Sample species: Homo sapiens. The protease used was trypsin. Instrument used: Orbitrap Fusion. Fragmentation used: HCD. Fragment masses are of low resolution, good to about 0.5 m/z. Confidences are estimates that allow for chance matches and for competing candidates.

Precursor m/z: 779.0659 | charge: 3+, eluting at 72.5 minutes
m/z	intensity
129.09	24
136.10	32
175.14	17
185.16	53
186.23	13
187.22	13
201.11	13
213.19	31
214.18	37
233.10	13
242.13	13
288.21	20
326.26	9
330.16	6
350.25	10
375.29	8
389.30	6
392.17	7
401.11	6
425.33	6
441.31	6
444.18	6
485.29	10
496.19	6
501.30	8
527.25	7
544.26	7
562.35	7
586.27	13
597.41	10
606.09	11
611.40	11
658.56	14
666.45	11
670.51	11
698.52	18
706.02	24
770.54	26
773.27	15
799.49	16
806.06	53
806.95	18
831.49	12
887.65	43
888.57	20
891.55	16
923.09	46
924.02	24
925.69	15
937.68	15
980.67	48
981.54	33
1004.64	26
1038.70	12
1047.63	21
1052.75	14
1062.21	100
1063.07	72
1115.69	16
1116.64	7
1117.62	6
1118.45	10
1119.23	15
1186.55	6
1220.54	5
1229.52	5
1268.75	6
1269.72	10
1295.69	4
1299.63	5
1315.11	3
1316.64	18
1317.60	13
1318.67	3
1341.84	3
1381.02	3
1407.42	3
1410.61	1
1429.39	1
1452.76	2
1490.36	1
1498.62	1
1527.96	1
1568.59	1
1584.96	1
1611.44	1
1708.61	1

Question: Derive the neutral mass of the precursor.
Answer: The m/z less the proton mass (1.00728), all multiplied by 3, is 2334.176 Da.

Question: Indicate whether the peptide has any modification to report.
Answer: No, none.

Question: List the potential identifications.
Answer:
  VLYDAYAEAELGQGRQPLRW (99%)

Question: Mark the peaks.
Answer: Y immonium 136.10 | a2 185.16 | y1-H2O 187.22 | b2 213.19 | y5(2+) 350.25 | b5-H2O 544.26 | b5 562.35 | y10(2+) 606.09 | y11(2+) 670.51 | y12(2+) 706.02 | y13(2+) 770.54 | precursor-H2O(3+) 773.27 | y14(2+) 806.06 | y15(2+) 887.65 | y16(2+) 923.09 | y17(2+) 980.67 | y18(2+) 1062.21 | y19(2+) 1118.45 | b11-H2O 1220.54 | b12 1295.69 | y12 1410.61

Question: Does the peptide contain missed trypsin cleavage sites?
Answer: Uncut after R15 and R19; total 2.

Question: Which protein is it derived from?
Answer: Mitochondrial ribosome-associated GTPase 2 (MTG2, Q9H4K7), residues 387 to 406.

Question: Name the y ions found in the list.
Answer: y5, y10, y11, y12, y13, y14, y15, y16, y17, y18 and y19.

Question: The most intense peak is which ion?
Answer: The identity of the m/z 1062.21 peak is y18(2+): the last 18 residues (YDAYAEAELGQGRQPLRW), charge 2+.